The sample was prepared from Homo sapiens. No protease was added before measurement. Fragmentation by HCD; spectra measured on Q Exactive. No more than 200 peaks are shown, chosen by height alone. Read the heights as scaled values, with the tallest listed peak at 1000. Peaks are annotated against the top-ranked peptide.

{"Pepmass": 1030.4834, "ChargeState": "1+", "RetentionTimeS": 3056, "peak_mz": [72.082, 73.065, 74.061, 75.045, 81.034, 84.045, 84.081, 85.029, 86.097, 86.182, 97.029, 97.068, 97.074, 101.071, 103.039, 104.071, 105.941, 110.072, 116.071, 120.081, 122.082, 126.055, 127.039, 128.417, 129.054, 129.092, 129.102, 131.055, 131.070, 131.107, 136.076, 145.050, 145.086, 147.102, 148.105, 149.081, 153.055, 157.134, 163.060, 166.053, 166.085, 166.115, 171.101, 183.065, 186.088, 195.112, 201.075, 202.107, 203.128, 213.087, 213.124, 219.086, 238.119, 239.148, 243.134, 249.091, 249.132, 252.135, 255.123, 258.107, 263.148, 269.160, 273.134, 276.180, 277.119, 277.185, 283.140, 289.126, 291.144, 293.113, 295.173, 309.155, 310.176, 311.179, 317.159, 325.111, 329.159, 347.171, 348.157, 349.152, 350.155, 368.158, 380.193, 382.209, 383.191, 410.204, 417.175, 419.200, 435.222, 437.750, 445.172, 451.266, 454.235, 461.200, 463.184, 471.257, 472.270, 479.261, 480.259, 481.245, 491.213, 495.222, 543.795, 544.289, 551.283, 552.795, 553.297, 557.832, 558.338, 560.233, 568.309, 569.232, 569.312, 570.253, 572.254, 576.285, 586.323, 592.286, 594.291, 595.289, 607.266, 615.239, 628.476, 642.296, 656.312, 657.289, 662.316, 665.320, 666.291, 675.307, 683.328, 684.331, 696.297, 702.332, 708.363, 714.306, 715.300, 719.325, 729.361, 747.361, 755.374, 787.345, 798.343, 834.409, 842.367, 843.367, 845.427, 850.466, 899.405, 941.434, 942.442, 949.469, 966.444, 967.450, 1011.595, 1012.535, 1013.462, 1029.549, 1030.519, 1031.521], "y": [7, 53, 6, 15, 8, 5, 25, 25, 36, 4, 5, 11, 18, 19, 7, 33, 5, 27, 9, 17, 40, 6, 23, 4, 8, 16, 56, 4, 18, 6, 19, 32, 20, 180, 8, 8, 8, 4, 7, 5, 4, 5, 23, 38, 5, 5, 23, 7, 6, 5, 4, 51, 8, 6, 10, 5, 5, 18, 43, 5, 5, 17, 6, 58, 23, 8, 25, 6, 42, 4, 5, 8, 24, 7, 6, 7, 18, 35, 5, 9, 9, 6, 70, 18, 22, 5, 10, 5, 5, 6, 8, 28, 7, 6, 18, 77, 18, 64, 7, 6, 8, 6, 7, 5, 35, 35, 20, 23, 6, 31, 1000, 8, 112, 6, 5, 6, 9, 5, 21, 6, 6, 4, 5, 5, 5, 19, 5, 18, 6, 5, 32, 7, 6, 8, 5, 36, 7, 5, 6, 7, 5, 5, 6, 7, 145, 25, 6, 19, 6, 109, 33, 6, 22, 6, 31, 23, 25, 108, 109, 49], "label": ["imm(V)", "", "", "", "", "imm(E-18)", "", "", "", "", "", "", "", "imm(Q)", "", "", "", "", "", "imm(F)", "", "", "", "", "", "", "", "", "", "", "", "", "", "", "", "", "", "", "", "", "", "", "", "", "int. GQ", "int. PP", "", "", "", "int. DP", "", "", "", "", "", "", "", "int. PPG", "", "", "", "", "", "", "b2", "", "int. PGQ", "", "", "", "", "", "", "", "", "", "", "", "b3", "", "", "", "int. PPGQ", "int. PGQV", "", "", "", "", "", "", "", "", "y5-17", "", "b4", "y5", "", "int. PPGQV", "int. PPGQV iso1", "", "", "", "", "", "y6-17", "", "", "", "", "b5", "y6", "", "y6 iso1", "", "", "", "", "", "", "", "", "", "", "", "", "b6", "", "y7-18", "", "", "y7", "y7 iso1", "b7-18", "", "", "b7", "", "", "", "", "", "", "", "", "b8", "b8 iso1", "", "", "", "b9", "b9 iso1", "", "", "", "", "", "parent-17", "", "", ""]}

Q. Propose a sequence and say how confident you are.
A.
1) FEADPPGQVA (high, 99%)

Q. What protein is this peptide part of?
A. 5-hydroxymethyl-dUMP N-hydrolase (DNPH1, O43598), residues 158 to 167.

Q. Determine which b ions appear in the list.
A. b2, b3, b4, b5, b6, b7, b8 and b9.

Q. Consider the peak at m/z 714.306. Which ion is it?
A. The ion b7 accounts for m/z 714.306: the first 7 residues (FEADPPG), charge 1+.